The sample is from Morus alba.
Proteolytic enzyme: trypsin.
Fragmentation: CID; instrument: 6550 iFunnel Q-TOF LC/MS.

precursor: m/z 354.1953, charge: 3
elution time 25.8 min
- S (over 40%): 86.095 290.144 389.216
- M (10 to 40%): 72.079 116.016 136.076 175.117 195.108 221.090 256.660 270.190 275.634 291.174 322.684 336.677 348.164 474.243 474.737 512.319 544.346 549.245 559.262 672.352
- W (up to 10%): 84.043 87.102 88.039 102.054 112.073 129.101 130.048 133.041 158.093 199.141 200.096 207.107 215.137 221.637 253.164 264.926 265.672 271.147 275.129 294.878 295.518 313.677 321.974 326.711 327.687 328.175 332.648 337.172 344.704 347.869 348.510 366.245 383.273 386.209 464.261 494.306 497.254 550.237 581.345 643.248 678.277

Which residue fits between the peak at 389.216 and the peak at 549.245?
That is a gap of 160.029, so it matches cysteine (C) with carbamidomethylation (residue mass 160.031).

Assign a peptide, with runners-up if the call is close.
IRIEC[Carbamidomethyl]VDR (0.90)

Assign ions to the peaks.
72.079: immonium V
84.043: immonium E-H2O
86.095: immonium L/I
88.039: immonium D
102.054: immonium E
133.041: immonium C(cam)
158.093: y1-NH3+
175.117: y1+
195.108: y3++
253.164: b2-NH3+
256.660: b4++
270.190: b2+
275.129: y4++
290.144: y2+
336.677: b5++
348.510: prec-NH3+++
366.245: b3-NH3+
383.273: b3+
386.209: b6++
389.216: y3+
474.243: y7++
494.306: b4-H2O+
512.319: b4+
549.245: y4+
559.262: int. RIEC[Carbamidomethyl]
672.352: b5+
678.277: y5+

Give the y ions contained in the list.
y1, y2, y3, y4, y5 and y7.

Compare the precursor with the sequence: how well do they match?
Expected m/z 354.1904; deviation +13.7 ppm.